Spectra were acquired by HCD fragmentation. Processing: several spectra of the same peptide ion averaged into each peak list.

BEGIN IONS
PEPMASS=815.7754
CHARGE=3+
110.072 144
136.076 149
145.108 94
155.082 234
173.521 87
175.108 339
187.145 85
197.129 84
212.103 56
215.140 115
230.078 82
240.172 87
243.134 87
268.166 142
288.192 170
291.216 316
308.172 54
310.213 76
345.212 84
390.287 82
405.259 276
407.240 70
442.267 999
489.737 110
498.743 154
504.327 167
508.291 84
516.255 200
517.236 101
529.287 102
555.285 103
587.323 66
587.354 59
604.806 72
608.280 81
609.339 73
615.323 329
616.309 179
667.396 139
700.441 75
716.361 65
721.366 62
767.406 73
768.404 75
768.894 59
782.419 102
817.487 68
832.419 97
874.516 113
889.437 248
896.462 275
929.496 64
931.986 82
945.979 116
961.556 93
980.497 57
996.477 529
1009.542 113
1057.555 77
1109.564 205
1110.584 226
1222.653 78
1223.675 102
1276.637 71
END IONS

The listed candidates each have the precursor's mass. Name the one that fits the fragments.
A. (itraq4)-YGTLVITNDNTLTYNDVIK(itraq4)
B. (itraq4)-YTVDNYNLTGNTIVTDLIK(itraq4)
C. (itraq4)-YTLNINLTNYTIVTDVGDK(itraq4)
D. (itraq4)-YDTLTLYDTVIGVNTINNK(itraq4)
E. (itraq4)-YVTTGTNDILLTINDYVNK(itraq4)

Answer: E

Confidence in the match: 0.99
Explained peaks: 291.216 y(1) +K(itraq4) | 405.259 y(2) +N | 504.327 y(3) +V | 667.396 y(4) +Y | 782.419 y(5) +D | 896.462 y(6) +N | 1009.542 y(7) +I | 1110.584 y(8) +T | 1223.675 y(9) +L | 308.172 b(1) +(itraq4)-Y | 407.240 b(2) +V | 508.291 b(3) +T | 609.339 b(4) +T | 767.406 b(6) +GT | 996.477 b(8) +ND | 1109.564 b(9) +I | 1222.653 b(10) +L | 442.267 int(LTIN) | 136.076 Y immonium | 145.108 tag ion